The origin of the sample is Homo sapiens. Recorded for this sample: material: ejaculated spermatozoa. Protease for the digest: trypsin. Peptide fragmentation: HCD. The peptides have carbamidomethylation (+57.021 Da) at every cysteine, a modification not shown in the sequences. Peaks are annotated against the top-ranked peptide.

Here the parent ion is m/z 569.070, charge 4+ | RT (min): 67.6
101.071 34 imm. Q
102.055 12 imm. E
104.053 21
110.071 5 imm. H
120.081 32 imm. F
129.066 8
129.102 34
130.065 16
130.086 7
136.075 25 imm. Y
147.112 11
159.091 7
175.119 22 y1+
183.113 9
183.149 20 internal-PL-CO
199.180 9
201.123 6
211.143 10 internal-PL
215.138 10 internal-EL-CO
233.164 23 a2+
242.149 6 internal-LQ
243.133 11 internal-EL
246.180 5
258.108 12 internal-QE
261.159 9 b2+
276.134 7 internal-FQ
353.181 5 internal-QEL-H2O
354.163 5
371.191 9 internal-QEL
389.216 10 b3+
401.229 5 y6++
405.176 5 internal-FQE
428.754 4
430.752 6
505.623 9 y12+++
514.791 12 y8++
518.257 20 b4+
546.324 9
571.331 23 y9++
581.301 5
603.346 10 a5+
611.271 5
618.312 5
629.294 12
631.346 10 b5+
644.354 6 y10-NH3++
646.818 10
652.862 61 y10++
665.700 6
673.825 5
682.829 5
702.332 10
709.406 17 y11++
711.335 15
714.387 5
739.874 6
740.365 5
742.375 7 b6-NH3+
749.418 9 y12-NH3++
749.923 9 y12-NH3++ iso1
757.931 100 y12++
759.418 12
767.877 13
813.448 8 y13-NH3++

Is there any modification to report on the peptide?
None to report.

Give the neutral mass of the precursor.
First m/z − 1.00728, then × 4: 2272.251 Da.

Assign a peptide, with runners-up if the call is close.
{"LFQELQPLYLNLHAYVRR": "99%"}

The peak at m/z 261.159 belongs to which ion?
Ion: b2+. m/z: 261.159. Corresponds to the first 2 residues (LF), charge 1+.

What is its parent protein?
Angiotensin-converting enzyme (ACE, P12821), residues 841 to 858.